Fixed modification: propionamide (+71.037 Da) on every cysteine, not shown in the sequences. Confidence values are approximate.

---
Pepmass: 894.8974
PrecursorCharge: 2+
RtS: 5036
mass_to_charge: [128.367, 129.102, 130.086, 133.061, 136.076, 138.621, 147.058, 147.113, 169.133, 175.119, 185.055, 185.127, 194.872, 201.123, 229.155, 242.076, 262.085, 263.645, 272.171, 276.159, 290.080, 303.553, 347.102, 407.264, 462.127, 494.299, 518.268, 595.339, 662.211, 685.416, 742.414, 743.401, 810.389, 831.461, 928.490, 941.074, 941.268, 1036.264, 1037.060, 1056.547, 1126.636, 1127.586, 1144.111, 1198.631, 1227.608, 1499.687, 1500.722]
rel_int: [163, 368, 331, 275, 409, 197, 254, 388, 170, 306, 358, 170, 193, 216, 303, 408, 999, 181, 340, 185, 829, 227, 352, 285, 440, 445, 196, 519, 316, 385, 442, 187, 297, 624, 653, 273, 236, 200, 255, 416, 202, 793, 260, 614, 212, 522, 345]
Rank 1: DCGDEAAQWFTSFLK [0.99]
PTMs: only the fixed ones; Elemental formula: C80H113N19O26S; Monoisotopic mass: 1787.7825 Da; Precursor error: -1.3 ppm; Bonds covered: 12 of 14; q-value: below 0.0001; Protein: Mitochondrial amidoxime reducing component 2 (MTARC2, Q1LZH1); Protein positions: 159-173; Organism: Bos taurus
Annotation: y1 = 147.113, y3 = 407.264, y4 = 494.299, y5 = 595.339, y6 = 742.414, y7 = 928.490, y8 = 1056.547, y9 = 1127.586, y10 = 1198.631, b2 = 290.080, b3 = 347.102, b4 = 462.127, b6 = 662.211, y1-H2O = 129.102, y1-NH3 = 130.086, a2 = 262.085

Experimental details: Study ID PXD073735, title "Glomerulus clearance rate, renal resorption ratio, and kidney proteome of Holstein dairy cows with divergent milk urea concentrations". The biological material was derived from Bos taurus. Experimental condition: strain: German Holstein; material: kidney cortex and medulla; medium: total mixed ration, 15% crude protein. The digesting enzyme was trypsin. Acquisition instrument: Q Exactive HF.